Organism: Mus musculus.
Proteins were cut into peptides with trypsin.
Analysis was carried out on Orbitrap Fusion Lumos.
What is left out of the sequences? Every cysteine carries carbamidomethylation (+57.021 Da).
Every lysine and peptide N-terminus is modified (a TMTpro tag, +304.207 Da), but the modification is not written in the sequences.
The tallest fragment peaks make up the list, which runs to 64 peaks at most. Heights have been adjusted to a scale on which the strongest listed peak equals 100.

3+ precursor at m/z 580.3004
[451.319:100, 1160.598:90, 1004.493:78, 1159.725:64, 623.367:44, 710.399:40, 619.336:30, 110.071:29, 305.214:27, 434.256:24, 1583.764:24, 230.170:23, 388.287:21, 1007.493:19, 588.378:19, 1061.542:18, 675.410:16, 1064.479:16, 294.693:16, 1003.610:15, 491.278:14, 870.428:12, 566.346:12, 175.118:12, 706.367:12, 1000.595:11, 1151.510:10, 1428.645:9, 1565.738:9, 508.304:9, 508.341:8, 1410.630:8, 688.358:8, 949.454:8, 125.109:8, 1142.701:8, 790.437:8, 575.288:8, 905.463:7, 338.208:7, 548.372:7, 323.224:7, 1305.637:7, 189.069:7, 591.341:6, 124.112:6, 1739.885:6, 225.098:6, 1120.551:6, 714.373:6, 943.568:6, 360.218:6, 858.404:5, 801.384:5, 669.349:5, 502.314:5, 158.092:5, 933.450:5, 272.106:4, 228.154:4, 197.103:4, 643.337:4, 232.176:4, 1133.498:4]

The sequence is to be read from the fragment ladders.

Precursor at m/z 580.3004 and 3+, hence neutral mass 1737.879 Da.

y ions: C-terminus first, starting mass water plus a proton (19.018):
y1 451.319: +432.301 = K(+304.21)
y2 588.378: +137.059 = H
y3 675.410: +87.032 = S
y4 790.437: +115.027 = D
y5 905.463: +115.026 = D
y7 1120.551: +215.088 = a gap (could be N + T, or Q + S, in either order)
y9 1305.637: +185.086 = a gap (could be A + N, or G + Q, in either order)
Step from the final y ion to the whole peptide (MH+): 433.25 = E with the terminal +304.21

Stepping through the b ions from the N-terminus, beginning from a proton (1.007):
b1 434.256: +433.249 = E with the terminal +304.21
b2 491.278: +57.022 = G
b3 619.336: +128.058 = Q
b4 706.367: +87.031 = S
b6 949.454: +243.087 = a gap (could be D + Q, or E + N, or G + W, in either order)
b7 1064.479: +115.025 = D
b8 1151.510: +87.031 = S
From the final b ion to the full peptide (MH+, water subtracted): 569.37 = a gap (could be H + K(+304.21), in either order)

Across the two ladders, b 706.367 to the complement of y 905.463: 128.06 = Q

Matched to EGQSQDDSHK, 1737.878 Da calc.

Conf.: 99%
Ion assignments:
ion	m/z
H immonium	110.071
y2^2	294.693
cleaved tag	305.214
y3^2	338.208
b1	434.256
y1	451.319
b2	491.278
y2	588.378
a3	591.341
b3	619.336
y3	675.410
b4-H2O	688.358
b4	706.367
y4	790.437
y5	905.463
b6	949.454
b7	1064.479
y7	1120.551
b8-H2O	1133.498
b8	1151.510
y9	1305.637